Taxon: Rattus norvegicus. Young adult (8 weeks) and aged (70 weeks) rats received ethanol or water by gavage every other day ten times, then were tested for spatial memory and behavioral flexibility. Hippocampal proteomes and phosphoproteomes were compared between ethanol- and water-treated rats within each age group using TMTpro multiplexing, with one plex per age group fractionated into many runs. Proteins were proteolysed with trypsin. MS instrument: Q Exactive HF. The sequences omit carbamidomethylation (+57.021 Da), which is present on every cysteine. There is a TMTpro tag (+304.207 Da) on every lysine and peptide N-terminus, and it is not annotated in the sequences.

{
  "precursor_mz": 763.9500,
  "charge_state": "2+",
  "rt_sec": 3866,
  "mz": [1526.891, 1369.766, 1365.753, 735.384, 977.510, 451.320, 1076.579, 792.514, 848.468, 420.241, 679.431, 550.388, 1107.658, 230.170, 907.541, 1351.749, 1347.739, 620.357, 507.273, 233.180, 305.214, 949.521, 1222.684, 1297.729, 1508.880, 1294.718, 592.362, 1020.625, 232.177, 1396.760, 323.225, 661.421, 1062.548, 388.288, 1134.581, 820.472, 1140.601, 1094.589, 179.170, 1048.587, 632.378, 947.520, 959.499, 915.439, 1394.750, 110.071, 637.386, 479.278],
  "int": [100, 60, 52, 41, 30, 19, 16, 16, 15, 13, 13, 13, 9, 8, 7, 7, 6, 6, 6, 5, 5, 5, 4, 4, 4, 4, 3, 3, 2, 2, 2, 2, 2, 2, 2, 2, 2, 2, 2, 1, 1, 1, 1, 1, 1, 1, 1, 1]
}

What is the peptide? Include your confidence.
DSLDIEVK
Estimated confidence: 99%
Next best: none close

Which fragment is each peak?
305.214 -> cleaved tag | 420.241 -> b1 | 451.320 -> y1 | 479.278 -> a2 | 507.273 -> b2 | 550.388 -> y2 | 592.362 -> a3 | 620.357 -> b3 | 661.421 -> y3-H2O | 679.431 -> y3 | 735.384 -> b4 | 792.514 -> y4 | 820.472 -> a5 | 848.468 -> b5 | 907.541 -> y5 | 949.521 -> a6 | 959.499 -> b6-H2O | 977.510 -> b6 | 1020.625 -> y6 | 1048.587 -> a7 | 1076.579 -> b7 | 1107.658 -> y7 | 1526.891 -> p

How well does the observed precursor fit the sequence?
theoretical_mz=763.9497; error=+0.4 ppm.

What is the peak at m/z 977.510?
The peak at m/z 977.510 is the ion b6, which here means the first 6 residues (DSLDIE), charge 1+.